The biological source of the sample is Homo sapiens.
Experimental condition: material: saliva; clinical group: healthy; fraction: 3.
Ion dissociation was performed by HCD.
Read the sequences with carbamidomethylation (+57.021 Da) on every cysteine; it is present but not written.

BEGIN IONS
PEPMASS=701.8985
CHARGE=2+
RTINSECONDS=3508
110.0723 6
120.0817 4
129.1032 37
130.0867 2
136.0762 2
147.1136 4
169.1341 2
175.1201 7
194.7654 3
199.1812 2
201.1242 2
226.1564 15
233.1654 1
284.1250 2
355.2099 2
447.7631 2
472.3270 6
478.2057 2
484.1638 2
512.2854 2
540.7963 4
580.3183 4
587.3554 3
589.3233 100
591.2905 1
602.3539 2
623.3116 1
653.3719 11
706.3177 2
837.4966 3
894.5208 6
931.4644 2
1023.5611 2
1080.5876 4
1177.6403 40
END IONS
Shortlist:
1. PKPGEGHLDALLR	99%
PTMs: none; Mass error: +6.8 ppm; Explained intensity: 76%; From protein: Puromycin-sensitive aminopeptidase (NPEPPS, P55786); Position in protein: 694-706; Species: Homo sapiens; Order taken from the database: H7-L8, A10-L12
Peaks accounted for:
| m/z | ion |
|---|---|
| 589.3233 | y11++ |
| 1177.6403 | y11 |
| 226.1564 | b2 |
| 653.3719 | y12++ |
| 175.1201 | y1 |
| 472.3270 | y4 |
| 894.5208 | y8 |
| 110.0723 | imm. H |
| 1080.5876 | y10 |
| 580.3183 | y11-H2O++ |
| 540.7963 | y10++ |
| 587.3554 | y5 |
| 837.4966 | y7 |
| 1023.5611 | y9 |
| 512.2854 | y9++ |
| 284.1250 | internal PGE |
| 447.7631 | y8++ |
| 478.2057 | internal PGEGH |
| 931.4644 | b9 |
| 591.2905 | internal PGEGHL |